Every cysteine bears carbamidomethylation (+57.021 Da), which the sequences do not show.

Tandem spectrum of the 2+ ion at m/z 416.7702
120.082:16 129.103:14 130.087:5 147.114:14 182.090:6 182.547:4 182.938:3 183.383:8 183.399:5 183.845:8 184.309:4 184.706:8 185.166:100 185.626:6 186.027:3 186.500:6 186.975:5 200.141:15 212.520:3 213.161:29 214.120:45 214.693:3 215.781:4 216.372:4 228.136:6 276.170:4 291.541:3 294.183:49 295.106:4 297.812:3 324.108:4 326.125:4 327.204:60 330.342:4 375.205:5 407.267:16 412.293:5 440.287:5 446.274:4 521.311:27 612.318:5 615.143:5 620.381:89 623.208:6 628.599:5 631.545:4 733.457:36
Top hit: VLVNLFK
Assignment confidence: high
Molecular formula: C41H69N9O9
Mass error: +4.8 ppm
Intensity explained: 74%
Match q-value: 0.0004
Neutral mass: 831.526 Da
Peak assignments: 120.082 = immonium F | 129.103 = y_1-H2O | 130.087 = y_1-NH3 | 147.114 = y_1 | 185.166 = a_2 | 200.141 = NL-CO internal | 213.161 = b_2 | 214.120 = VN internal | 228.136 = NL internal | 276.170 = y_2-H2O | 294.183 = y_2 | 327.204 = LVN internal | 375.205 = NLF internal | 407.267 = y_3 | 440.287 = LVNL internal | 521.311 = y_4 | 620.381 = y_5

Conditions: This sample is of Arabidopsis thaliana origin. Conditions of this sample: strain: Col-0; genotype: wild type; material: seedlings (cotyledons); treatment: lincomycin; time: 6 days after sowing; extract: soluble protein fraction. Digestion enzyme: trypsin. Instrument used: Q Exactive.